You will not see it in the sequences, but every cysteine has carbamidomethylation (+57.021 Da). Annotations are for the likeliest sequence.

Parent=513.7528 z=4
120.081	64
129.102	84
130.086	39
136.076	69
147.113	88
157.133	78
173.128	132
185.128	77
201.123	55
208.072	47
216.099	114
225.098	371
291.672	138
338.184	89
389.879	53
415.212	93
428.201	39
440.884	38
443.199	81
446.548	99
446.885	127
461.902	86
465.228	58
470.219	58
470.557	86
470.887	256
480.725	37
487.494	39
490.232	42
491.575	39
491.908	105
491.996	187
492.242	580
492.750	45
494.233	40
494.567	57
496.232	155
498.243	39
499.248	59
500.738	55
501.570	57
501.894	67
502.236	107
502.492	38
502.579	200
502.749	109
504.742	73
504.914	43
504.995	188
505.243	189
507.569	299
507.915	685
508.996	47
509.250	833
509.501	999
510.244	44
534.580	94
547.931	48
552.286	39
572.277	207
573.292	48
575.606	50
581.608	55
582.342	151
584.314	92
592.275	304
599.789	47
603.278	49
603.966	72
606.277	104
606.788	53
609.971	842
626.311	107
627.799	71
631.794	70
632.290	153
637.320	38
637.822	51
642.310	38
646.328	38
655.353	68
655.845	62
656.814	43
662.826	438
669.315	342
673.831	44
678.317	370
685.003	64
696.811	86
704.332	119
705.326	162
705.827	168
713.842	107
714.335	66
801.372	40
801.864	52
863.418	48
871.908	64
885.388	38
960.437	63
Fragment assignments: 147.113: y1 +K, 669.315: y5, 885.388: y7 +SE, 443.199: y7^2+, 704.332: y11^2+, 801.372: y13^2+ +GH, 534.580: y13^3+, 572.277: y14^3+ +I, 609.971: y15^3+ +L, 491.996: y16^4+ +H, 225.098: b2 +SH, 338.184: b3 +L, 584.314: b10^2+, 389.879: b10^3+, 461.902: b12^3+ +SE, 504.914: b13^3+ +E, 547.931: b14^3+ +E, 871.908: b15^2+ +T, 581.608: b15^3+, 129.102: y1-H2O, 130.086: y1-NH3, 631.794: y10-NH3^2+, 509.250: p-H2O^4+, 509.501: p-NH3^4+, 136.076: imm. Y
Likeliest peptide: SHLIGHQRTHSEEETYK
Confidence in the match: 0.99
Also possible: n/a
Mods: none | Precursor mass error: +0.0 ppm | Bond coverage: 11 of 16 | Observed mass: 2050.982 Da | Order taken from the database: G5-H6, Q7-H10, S11-E12

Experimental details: Sample details: run type: standard. Method used for fragmentation: HCD. Sample: chemically synthesised peptides.